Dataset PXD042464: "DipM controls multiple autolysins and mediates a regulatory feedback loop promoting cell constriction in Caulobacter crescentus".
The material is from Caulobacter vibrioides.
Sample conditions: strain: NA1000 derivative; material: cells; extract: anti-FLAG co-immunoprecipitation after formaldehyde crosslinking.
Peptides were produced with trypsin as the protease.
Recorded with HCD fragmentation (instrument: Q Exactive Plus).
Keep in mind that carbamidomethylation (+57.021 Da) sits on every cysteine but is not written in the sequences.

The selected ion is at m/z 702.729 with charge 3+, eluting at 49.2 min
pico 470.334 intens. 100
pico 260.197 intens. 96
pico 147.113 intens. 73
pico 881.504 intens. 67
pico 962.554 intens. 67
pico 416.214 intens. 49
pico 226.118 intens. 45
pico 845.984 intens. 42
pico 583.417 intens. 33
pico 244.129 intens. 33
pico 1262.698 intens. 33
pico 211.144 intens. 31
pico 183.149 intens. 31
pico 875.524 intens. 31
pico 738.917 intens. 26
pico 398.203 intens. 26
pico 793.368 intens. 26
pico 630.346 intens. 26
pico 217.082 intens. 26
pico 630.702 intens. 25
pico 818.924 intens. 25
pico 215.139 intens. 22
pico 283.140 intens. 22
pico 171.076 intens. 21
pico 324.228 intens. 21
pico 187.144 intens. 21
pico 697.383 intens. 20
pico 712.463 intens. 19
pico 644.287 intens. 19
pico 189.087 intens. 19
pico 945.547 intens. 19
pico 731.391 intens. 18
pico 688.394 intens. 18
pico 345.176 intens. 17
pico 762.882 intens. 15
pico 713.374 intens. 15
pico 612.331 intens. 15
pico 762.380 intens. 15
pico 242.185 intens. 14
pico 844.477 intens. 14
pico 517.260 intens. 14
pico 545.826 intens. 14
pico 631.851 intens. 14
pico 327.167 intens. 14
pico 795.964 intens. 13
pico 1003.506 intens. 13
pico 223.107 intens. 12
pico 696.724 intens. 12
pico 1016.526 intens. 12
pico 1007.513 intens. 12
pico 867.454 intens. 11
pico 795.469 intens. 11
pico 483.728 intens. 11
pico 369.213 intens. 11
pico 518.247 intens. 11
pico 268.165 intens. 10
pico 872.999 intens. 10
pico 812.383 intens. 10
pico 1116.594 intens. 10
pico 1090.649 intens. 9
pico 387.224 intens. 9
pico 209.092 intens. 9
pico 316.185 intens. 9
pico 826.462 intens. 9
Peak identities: 147.11 is y1 +K; 260.20 is y2 +L; 187.14 is y3²⁺ +I; 470.33 is y4 +P; 583.42 is y5 +L; 712.46 is y6 +E; 875.52 is y7 +Y; 962.55 is y8 +S; 1090.65 is y9 +K; 545.83 is y9²⁺; 1262.70 is y11 +GD; 631.85 is y11²⁺; 688.39 is y12²⁺ +I; 738.92 is y13²⁺ +T; 845.98 is y15²⁺ +TL; 881.50 is y16²⁺ +A; 945.55 is y17²⁺ +K; 630.70 is y17³⁺; 217.08 is b2 +TD; 345.18 is b3 +K; 416.21 is b4 +A; 517.26 is b5 +T; 630.35 is b6 +L; 731.39 is b7 +T; 844.48 is b8 +I; 1016.53 is b10 +GD; 762.38 is b14²⁺; 818.92 is b15²⁺ +L; 867.45 is b16²⁺ +P; 242.19 is y2-H2O; 327.17 is b3-H2O; 398.20 is b4-H2O; 612.33 is b6-H2O; 826.46 is b8-H2O; 189.09 is a2; 696.72 is parent-H2O³⁺; 183.15 is LP-CO internal; 211.14 is LP internal; 215.14 is TL internal; 244.13 is DK internal; 316.19 is TLT internal; 324.23 is LPI internal; 387.22 is ATLT internal; 762.88 is b14²⁺ isotope
Sequence: TDKATLTIGDKSYELPILK - 99%
Molecular formula: C95H160N22O31 | Monoisotopic mass: 2105.1620 Da | Matched intensity: 80% | Bond coverage: 16 of 18 | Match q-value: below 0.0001